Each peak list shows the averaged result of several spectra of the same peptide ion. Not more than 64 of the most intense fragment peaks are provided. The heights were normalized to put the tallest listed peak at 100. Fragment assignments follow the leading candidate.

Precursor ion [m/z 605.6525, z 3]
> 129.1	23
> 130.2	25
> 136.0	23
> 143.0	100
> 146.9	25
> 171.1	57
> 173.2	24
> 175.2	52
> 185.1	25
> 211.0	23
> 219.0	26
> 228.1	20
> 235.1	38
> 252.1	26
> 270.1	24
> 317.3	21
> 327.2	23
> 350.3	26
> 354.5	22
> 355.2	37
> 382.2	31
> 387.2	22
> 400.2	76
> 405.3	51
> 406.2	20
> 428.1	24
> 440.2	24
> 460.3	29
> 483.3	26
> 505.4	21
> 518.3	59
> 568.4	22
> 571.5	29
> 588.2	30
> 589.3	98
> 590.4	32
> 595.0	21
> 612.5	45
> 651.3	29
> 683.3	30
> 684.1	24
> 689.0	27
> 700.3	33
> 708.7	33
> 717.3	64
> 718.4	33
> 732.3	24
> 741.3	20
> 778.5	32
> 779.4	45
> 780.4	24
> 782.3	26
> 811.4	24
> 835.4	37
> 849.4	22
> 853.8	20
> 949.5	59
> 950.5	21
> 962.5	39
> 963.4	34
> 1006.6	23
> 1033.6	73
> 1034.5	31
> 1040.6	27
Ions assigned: [(175.2, "y1 +R"), (405.3, "y3 +TE"), (518.3, "y4 +I"), (589.3, "y5 +A"), (717.3, "y6 +Q"), (962.5, "y8 +NM"), (1033.6, "y9 +A"), (708.7, "y13^2"), (171.1, "b2 +GL"), (228.1, "b3 +G"), (400.2, "b5 +AT"), (782.3, "b9"), (387.2, "y3-H2O"), (382.2, "b5-H2O"), (590.4, "y5 13C"), (718.4, "y6 13C"), (1034.5, "y9 13C")]
Candidate sequences: {"GLGATPTAIANMQAITER": 0.99}
Molecular formula: C76H131N23O26S
Intensity explained: 37%
Bond coverage: 10 of 17

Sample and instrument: Taxon: Escherichia coli. Fragmentation | HCD. MS2 resolution: low (0.5 m/z tolerance).